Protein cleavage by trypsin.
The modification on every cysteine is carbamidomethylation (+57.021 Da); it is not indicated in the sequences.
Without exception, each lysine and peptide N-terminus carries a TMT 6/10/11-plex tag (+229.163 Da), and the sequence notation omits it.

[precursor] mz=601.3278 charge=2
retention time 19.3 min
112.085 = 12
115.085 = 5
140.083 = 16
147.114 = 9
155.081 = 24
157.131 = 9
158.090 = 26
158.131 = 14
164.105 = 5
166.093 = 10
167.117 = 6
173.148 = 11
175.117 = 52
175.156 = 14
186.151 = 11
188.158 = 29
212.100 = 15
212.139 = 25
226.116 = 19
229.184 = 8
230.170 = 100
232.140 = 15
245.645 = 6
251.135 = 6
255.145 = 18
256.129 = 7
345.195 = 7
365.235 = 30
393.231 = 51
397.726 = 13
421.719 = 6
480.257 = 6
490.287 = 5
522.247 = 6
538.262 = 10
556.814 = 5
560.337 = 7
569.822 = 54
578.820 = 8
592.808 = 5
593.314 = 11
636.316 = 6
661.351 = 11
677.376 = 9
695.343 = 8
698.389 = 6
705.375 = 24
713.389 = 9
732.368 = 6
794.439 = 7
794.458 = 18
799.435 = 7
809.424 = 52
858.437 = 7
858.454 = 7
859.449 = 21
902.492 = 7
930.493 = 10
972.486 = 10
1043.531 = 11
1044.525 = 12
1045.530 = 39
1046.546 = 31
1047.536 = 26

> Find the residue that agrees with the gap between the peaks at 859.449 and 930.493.
The two peaks differ by 71.044; this matches alanine (A), residue mass 71.037.

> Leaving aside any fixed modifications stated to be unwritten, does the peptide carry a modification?
No modification to report.

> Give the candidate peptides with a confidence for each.
YPNTPGAPR - 99%

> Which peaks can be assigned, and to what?
175.12 -> y1, 809.42 -> y8, 393.23 -> b1, 490.29 -> b2, 705.38 -> b4, 859.45 -> b6, 930.49 -> b7, 158.09 -> y1-17, 255.15 -> y2-17, 480.26 -> y5-17, 695.34 -> y7-17, 365.24 -> a1, 677.38 -> a4, 902.49 -> a7, 592.81 -> parent-17^2, 226.12 -> internal PGA, 256.13 -> internal TPG, 538.26 -> internal PNTPGA, 230.17 -> tag ion

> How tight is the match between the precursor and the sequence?
The m/z should be 601.3300 in theory, so the error is -3.6 ppm.